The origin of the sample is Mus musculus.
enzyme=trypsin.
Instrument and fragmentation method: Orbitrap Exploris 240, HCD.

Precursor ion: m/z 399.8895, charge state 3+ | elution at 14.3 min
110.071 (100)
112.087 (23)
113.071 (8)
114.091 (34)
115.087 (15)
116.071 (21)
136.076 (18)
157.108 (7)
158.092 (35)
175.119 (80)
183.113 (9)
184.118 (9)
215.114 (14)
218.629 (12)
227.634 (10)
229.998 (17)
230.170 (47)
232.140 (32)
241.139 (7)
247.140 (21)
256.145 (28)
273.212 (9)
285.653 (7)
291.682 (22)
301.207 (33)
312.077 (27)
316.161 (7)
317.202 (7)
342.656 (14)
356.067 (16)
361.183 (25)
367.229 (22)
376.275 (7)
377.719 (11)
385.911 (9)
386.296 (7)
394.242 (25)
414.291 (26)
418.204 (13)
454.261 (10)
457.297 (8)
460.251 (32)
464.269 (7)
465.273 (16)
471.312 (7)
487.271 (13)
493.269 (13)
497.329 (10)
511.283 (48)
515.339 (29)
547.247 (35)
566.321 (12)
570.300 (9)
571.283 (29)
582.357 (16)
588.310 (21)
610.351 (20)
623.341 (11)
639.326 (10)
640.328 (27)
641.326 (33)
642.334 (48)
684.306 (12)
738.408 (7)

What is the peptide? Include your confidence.
[TMT6plex]-HSGVQVEGR
Assignment confidence: 99%

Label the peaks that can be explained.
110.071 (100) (imm H)
112.087 (23) (imm R-17)
113.071 (8) (?)
114.091 (34) (?)
115.087 (15) (?)
116.071 (21) (?)
136.076 (18) (?)
157.108 (7) (y1-18)
158.092 (35) (y1-17)
175.119 (80) (y1)
183.113 (9) (?)
184.118 (9) (b1^2)
215.114 (14) (y2-17)
218.629 (12) (b2-18^2)
227.634 (10) (b2^2)
229.998 (17) (?)
230.170 (47) (whole tag)
232.140 (32) (y2)
241.139 (7) (?)
247.140 (21) (b3-18^2)
256.145 (28) (b3^2)
273.212 (9) (?)
285.653 (7) (y5-18^2)
291.682 (22) (?)
301.207 (33) (?)
312.077 (27) (?)
316.161 (7) (?)
317.202 (7) (?)
342.656 (14) (?)
356.067 (16) (?)
361.183 (25) (y3)
367.229 (22) (b1)
376.275 (7) (?)
377.719 (11) (?)
385.911 (9) (?)
386.296 (7) (?)
394.242 (25) (?)
414.291 (26) (?)
418.204 (13) (?)
454.261 (10) (b2)
457.297 (8) (?)
460.251 (32) (y4)
464.269 (7) (?)
465.273 (16) (?)
471.312 (7) (?)
487.271 (13) (?)
493.269 (13) (b3-18)
497.329 (10) (?)
511.283 (48) (b3)
515.339 (29) (?)
547.247 (35) (?)
566.321 (12) (?)
570.300 (9) (y5-18)
571.283 (29) (y5-17)
582.357 (16) (a4)
588.310 (21) (y5)
610.351 (20) (b4)
623.341 (11) (?)
639.326 (10) (?)
640.328 (27) (?)
641.326 (33) (?)
642.334 (48) (?)
684.306 (12) (?)
738.408 (7) (b5)

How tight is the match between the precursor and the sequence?
The m/z calculates to 399.8894, so the error is +0.2 ppm.

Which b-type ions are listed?
b1, b2, b3, b4 and b5.